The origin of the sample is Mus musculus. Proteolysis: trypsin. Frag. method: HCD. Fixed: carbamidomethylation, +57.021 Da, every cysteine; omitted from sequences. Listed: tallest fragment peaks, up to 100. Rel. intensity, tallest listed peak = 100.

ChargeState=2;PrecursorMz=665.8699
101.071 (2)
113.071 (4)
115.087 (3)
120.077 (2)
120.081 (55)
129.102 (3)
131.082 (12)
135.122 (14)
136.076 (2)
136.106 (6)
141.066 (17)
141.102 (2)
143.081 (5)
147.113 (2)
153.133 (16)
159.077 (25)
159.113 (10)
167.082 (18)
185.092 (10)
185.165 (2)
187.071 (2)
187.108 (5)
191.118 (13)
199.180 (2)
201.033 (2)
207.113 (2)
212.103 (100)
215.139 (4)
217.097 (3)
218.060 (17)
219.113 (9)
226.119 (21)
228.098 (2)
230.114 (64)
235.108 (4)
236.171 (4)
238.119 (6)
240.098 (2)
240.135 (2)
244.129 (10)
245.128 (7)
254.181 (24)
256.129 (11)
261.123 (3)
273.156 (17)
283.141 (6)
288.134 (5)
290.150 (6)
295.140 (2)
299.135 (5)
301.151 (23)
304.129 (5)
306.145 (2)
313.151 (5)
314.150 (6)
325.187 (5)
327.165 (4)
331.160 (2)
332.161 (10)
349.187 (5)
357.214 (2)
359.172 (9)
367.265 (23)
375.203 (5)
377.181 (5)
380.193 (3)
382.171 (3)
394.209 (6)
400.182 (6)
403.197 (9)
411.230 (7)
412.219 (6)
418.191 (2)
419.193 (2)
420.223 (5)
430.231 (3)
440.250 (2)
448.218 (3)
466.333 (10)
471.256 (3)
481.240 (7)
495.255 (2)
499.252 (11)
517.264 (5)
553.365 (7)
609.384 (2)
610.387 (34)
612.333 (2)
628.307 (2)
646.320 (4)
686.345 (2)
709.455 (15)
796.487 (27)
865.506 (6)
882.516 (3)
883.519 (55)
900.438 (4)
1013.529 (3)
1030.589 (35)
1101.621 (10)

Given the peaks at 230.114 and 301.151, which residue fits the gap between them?
The distance between the peaks is 71.037, which fits the residue mass of alanine (A), 71.037.

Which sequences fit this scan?
ASAAFSSVGSVITK[Label:13C(6)]
Confidence: confident

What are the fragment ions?
y1: 153.133
y2: 254.181
y3: 367.265
y4: 466.333
y5: 553.365
y6: 610.387
y7: 709.455
y8: 796.487
y9: 883.519
y10: 1030.589
y11: 1101.621
b2: 159.077
b3: 230.114
b4: 301.151
b5: 448.218
y1-H2O: 135.122
y1-NH3: 136.106
y2-H2O: 236.171
y9-H2O: 865.506
b2-H2O: 141.066
b3-H2O: 212.103
b4-H2O: 283.141
a2: 131.082
a4: 273.156
a5: 420.223
internal-AA-CO: 115.087
internal-AA: 143.081
internal-SV-CO: 159.113
internal-SV: 187.108
internal-AF-CO: 191.118
internal-FS-CO: 207.113
internal-IT: 215.139
internal-FS-H2O: 217.097
internal-AF: 219.113
internal-SVG-H2O: 226.119
internal-FS: 235.108
internal-SVG: 244.129
internal-AFS-H2O: 288.134
internal-AAF: 290.150
internal-AFS: 306.145
internal-SSVG: 331.160
internal-GSVI: 357.214
internal-SAAF: 377.181
imm F: 120.081

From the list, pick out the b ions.
b2, b3, b4 and b5.

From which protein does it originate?
Tumor protein D52 (Tpd52, Q62393), residues 149 to 162.